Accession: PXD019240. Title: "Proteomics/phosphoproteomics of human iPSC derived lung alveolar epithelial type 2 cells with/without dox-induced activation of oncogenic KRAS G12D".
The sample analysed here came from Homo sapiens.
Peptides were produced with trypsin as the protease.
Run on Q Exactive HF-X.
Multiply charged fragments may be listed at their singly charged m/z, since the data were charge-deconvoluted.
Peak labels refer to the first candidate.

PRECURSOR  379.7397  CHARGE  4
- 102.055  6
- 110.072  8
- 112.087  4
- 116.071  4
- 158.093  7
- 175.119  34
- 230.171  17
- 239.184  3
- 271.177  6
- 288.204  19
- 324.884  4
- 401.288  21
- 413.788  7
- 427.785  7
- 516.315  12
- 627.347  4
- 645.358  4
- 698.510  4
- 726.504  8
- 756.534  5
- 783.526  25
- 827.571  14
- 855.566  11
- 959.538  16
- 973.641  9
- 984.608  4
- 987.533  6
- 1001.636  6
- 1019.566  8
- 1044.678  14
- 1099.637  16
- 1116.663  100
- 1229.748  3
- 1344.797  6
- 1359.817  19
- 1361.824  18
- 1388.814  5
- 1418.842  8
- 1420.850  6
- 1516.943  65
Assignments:
y_1	175.119
b_3-NH3	783.526
y_3	401.288
y_2	288.204
whole tag	230.171
y_4	516.315
b_2-NH3	726.504
y_1-NH3	158.093
b_4-NH3++	427.785
imm(E)	102.055
y_2-NH3	271.177
y_5	645.358
y_5-H2O	627.347
imm(R-NH3)	112.087
Peptide: (+229.16)-RK(+229.16)GAEDLLR [confident]
Precursor mass error: -0.1 ppm; Explained intensity: 32%; Bond coverage: 5 of 8; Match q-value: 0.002; Source protein: Sorting nexin-15 (SNX15, Q9NRS6); Residues: 97-105; Species: Homo sapiens; Residues whose order the peaks leave open: R1-A4